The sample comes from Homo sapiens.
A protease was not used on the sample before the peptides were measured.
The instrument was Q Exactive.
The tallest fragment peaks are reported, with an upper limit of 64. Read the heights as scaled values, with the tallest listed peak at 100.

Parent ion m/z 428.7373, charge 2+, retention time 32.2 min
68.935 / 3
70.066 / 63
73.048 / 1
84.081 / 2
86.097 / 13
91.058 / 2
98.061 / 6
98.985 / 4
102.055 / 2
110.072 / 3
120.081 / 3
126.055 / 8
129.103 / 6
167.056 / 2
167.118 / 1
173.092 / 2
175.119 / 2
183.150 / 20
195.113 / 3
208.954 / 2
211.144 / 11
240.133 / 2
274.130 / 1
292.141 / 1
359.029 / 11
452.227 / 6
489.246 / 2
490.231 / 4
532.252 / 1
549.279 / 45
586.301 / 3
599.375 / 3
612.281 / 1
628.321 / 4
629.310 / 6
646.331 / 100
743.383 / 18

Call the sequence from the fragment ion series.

The precursor ion (m/z 428.7373, charge 2+) has a neutral mass of 855.460 Da.

We read the y series from the C-terminus, starting from water plus a proton (19.018):
y1 175.119: +156.101 = R
y? 452.227: +277.108 = a gap consistent with N + Y
y? 549.279: +97.052 = P
y? 646.331: +97.052 = P
y? 743.383: +97.052 = P
The whole peptide (MH+) lies 113.08 above the last y ion, matching L/I

Putting the steps together: LPPP[277.108]R. This is not a full sequence. L stands for leucine or isoleucine, which have the same mass.

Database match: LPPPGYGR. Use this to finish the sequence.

GYG accounts for the 277.108 gap (calc. 277.106).
Whole peptide: calculated 855.460 Da, measured 855.460.

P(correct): 0.99
Fragment assignments:
175.119  y1
452.227  y4
549.279  y5
646.331  y6
743.383  y7
211.144  b2
532.252  y5-NH3
629.310  y6-NH3
183.150  a2
167.118  internal PP-CO
195.113  internal PP
70.066  immonium P
86.097  immonium L/I